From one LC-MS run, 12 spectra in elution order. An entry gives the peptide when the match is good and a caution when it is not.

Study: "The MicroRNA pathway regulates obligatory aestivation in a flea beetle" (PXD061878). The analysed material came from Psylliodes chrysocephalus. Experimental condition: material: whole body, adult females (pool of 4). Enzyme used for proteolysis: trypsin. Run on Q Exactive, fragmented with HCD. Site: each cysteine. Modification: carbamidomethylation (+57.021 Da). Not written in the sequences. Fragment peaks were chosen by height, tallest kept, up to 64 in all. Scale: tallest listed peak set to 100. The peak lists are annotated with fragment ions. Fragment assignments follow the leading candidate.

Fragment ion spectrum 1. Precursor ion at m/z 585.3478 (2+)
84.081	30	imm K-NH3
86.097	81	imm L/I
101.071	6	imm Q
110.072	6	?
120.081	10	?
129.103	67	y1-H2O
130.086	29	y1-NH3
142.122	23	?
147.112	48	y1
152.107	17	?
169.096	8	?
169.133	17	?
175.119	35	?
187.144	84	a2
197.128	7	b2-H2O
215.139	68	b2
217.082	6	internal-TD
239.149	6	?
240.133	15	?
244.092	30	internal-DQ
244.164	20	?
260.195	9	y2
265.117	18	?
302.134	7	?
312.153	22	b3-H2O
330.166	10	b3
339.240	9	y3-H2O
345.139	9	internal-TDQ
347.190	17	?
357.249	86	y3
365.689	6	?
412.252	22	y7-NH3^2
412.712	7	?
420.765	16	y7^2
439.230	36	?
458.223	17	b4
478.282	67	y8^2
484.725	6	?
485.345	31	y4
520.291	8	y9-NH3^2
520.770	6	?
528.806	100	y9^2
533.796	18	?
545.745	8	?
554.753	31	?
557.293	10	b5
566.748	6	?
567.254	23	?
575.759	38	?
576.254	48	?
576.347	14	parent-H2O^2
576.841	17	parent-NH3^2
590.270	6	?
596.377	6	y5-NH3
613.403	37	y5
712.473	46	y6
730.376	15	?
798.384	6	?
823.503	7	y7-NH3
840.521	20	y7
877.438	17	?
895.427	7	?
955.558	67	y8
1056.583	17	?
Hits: {"LTDQVQKPLK": "secure, 99%"}
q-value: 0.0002 | Taxon: Psylliodes chrysocephalus

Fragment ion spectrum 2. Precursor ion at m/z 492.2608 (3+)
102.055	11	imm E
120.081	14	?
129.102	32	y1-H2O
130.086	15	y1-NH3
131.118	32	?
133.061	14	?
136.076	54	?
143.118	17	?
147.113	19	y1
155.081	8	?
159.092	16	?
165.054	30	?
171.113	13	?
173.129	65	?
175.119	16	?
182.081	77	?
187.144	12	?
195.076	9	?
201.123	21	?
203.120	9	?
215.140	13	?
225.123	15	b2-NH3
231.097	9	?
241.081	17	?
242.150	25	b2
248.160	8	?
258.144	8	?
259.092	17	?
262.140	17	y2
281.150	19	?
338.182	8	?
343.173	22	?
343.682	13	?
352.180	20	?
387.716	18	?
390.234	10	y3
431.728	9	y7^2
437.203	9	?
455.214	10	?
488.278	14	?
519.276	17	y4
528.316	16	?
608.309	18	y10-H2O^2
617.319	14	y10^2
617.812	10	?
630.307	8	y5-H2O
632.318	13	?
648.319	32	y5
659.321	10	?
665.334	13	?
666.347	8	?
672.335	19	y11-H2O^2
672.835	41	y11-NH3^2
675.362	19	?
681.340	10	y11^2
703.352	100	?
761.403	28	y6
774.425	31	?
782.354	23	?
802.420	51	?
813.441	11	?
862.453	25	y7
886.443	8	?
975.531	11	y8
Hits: {"LQEELTLEEKDK": "secure, 99%"}
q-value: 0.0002 | Taxon: Psylliodes chrysocephalus

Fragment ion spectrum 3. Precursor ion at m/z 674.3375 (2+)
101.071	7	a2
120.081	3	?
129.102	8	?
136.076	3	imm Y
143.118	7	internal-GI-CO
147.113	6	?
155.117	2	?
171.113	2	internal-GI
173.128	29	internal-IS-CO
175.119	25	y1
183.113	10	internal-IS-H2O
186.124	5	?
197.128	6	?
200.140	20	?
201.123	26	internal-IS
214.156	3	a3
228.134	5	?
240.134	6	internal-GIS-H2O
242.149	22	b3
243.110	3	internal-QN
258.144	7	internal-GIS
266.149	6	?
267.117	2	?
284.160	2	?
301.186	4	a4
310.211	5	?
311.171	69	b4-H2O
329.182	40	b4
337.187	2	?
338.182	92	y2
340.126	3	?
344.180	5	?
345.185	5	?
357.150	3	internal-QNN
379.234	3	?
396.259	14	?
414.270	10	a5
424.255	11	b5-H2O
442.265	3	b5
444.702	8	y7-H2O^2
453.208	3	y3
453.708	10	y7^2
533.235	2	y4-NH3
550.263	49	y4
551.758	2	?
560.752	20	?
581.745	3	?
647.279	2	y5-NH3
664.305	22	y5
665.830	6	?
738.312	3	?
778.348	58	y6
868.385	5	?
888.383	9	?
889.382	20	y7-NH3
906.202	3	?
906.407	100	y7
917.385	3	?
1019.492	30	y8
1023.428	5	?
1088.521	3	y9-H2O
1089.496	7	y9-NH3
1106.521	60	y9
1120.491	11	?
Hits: {"AGISIQNNPDYR": "secure, 99%"}
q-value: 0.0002 | Taxon: Psylliodes chrysocephalus

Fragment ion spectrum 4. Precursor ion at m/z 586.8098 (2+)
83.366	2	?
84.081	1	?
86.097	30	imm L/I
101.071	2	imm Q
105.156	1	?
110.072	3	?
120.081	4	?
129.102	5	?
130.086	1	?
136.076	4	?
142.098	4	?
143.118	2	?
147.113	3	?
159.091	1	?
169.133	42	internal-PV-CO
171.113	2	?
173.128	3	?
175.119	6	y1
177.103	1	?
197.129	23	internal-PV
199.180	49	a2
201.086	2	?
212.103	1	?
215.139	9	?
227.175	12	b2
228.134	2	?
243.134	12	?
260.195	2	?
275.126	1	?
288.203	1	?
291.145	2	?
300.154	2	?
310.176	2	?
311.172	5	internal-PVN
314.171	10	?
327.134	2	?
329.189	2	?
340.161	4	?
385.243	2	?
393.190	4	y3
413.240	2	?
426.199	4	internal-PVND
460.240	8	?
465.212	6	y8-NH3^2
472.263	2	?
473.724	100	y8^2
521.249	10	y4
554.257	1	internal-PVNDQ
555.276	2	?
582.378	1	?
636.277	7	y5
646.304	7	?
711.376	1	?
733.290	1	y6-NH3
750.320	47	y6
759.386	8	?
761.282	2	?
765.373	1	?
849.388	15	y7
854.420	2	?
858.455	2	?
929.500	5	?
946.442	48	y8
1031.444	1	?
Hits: {"LIPVNDQSMR": "secure, 99%"}
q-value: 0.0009 | Taxon: Psylliodes chrysocephalus

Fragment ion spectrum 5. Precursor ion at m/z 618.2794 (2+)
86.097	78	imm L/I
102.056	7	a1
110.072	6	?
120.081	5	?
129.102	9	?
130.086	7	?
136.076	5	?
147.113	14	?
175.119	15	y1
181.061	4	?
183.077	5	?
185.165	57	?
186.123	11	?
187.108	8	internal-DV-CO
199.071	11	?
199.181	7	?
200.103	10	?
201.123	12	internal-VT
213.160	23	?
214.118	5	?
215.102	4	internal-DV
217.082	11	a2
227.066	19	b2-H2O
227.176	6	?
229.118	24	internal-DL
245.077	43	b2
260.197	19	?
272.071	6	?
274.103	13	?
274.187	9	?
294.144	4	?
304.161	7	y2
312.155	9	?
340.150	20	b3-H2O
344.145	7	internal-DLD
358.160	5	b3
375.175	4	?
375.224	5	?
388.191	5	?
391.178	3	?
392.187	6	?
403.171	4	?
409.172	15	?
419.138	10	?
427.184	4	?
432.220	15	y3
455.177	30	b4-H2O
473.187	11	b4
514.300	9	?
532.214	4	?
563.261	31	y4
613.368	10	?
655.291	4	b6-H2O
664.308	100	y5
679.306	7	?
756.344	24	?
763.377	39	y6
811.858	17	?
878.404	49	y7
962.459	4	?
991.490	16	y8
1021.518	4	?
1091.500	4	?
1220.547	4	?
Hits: {"EDLDVTMQER": "probable, 90%"}
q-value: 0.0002 | Taxon: Psylliodes chrysocephalus

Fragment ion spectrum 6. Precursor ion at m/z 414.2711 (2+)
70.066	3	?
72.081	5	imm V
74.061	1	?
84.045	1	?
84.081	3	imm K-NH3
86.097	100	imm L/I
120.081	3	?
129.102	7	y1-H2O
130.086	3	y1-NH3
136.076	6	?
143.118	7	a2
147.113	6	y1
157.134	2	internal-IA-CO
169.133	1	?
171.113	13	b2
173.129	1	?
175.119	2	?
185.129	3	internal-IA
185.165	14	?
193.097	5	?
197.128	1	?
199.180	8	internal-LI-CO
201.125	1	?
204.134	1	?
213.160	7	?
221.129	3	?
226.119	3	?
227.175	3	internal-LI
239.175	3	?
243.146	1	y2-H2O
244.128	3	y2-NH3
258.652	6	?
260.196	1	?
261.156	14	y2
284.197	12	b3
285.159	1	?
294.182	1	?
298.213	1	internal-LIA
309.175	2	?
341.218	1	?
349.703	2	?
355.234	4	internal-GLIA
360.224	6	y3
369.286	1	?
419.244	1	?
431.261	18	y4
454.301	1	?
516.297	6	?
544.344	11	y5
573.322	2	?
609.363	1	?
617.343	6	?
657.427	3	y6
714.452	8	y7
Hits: {"LGLIAVNK": "secure, 99%"}
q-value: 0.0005 | Taxon: Psylliodes chrysocephalus

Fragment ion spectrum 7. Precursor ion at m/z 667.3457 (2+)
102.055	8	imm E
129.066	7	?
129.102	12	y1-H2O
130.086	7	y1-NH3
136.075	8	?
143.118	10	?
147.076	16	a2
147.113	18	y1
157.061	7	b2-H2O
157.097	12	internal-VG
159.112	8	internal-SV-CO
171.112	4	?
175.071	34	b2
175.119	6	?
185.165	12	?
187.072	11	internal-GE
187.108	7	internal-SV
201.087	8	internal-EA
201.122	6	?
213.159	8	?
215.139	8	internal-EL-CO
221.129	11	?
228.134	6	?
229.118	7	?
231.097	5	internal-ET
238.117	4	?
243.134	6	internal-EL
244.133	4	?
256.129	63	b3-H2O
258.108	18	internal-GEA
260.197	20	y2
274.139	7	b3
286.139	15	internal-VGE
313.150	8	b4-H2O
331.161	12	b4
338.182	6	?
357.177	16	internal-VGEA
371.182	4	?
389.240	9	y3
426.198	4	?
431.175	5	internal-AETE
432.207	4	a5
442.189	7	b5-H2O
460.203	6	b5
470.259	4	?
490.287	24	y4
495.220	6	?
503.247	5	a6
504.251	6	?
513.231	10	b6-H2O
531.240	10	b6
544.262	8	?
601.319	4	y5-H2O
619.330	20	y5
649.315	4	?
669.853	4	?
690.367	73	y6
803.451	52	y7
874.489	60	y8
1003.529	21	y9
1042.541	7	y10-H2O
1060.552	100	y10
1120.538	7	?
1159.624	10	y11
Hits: {"SSVGEAIAETELK": "secure, 99%"}
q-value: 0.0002 | Taxon: Psylliodes chrysocephalus

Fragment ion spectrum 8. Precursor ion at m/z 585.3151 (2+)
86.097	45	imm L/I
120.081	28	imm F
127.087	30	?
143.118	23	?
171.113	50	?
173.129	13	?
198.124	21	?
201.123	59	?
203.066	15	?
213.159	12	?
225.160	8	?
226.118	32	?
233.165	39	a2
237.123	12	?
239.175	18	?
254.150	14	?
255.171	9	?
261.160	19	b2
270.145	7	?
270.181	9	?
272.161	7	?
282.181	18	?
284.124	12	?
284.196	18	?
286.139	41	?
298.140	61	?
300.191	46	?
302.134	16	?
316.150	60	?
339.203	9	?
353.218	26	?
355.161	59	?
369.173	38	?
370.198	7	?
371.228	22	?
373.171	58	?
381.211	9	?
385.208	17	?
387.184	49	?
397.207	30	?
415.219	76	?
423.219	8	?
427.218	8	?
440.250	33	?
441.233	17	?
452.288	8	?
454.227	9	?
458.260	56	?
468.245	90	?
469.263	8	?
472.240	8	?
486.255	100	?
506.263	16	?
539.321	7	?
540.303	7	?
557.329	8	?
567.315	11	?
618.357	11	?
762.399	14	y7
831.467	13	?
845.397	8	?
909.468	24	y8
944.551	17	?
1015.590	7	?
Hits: {"IFFSTEANIK": "uncertain, 60%"}

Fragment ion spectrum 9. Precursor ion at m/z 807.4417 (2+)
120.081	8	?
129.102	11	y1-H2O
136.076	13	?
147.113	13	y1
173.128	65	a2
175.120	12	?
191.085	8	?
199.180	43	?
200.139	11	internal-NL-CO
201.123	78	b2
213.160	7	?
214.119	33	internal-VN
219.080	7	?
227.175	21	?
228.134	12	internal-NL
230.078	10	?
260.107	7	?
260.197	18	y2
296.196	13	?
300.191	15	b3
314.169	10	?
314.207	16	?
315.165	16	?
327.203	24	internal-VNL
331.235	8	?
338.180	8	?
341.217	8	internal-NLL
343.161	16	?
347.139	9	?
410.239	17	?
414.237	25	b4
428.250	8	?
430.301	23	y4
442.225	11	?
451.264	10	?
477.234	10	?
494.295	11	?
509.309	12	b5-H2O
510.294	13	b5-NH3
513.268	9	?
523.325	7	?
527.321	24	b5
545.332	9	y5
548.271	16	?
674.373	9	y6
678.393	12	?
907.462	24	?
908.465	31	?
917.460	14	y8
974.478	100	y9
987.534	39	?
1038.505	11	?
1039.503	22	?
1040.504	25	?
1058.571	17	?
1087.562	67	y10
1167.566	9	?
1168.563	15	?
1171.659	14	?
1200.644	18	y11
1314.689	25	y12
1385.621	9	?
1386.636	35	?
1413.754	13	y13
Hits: {"TVVNLLGNEEDGILK": "secure, 99%"}
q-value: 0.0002 | Taxon: Psylliodes chrysocephalus
Further peaks fit a co-eluting peptide: IISMQMGGDLGAVYR, charge 2, m/z 805.91; its peaks: y1 175.120, b2 227.175, b3 314.207, y2 338.180, y6 678.393, y9 907.462, y10 1038.505

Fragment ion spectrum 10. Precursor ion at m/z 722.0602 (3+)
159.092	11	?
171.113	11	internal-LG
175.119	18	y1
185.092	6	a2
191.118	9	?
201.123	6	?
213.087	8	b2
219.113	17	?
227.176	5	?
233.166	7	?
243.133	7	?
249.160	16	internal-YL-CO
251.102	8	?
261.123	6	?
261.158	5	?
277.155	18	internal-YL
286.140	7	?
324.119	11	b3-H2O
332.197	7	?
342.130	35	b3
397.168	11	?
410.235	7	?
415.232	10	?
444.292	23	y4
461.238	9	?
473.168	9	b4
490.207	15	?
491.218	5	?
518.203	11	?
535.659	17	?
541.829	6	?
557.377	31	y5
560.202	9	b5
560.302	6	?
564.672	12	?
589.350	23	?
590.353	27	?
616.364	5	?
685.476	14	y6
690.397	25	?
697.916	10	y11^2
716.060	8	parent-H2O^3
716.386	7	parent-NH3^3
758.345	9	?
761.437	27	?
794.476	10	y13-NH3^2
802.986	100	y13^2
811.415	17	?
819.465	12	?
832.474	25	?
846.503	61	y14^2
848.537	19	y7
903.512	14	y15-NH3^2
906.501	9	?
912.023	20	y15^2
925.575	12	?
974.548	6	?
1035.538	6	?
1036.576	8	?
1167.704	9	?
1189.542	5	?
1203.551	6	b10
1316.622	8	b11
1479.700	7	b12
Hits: {"(pyro)-QTEMSPLNRYLYKLGVLR": "secure, 99%"}
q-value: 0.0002 | Taxon: Psylliodes chrysocephalus
Further peaks fit a co-eluting peptide: AFIEVNEEGAEAAAATGMLIR, charge 3, m/z 721.69; its peaks: b2 219.113, b3 332.197, b4 461.238, y5 589.350, y6 690.397, y7 761.437, y8 832.474, y10 974.548, b11 1189.542

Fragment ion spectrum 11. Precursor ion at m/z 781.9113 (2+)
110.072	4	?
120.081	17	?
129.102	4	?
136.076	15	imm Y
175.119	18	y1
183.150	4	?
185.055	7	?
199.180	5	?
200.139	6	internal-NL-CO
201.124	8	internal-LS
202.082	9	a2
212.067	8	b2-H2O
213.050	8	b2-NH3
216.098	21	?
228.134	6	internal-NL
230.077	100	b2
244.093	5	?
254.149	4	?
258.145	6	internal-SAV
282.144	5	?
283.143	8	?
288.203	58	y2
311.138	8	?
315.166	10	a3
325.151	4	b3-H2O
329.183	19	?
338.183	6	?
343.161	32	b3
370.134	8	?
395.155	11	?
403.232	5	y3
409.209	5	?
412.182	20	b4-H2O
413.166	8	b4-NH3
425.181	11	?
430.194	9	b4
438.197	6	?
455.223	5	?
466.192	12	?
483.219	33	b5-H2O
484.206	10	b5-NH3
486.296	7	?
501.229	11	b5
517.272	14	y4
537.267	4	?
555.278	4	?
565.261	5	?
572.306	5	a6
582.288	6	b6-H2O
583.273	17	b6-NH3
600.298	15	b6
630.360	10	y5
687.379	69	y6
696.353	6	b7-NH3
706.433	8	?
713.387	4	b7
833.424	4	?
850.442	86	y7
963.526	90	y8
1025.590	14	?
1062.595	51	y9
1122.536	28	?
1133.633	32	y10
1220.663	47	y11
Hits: {"DNLSAVLYGINDLR": "secure, 99%"}
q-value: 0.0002 | Taxon: Psylliodes chrysocephalus

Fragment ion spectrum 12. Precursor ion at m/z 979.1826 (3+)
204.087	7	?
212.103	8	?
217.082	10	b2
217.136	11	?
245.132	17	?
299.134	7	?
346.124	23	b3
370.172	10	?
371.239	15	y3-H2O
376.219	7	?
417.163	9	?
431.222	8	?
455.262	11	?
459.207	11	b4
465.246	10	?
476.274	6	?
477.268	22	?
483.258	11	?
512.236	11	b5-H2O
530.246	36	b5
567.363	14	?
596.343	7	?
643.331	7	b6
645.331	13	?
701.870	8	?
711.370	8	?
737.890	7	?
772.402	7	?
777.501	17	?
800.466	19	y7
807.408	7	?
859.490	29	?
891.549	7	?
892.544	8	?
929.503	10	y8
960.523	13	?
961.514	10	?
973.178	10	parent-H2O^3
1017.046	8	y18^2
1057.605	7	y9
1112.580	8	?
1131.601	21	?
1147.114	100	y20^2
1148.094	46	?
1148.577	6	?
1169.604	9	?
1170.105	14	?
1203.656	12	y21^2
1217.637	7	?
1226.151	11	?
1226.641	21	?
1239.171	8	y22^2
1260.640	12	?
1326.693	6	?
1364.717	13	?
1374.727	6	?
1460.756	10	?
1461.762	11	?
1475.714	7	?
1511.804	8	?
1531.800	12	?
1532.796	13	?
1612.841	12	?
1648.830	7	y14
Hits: {"TDEIAIPYGITIDFDTLKEPNTVTLR": "probable, 90%"}
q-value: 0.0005 | Taxon: Psylliodes chrysocephalus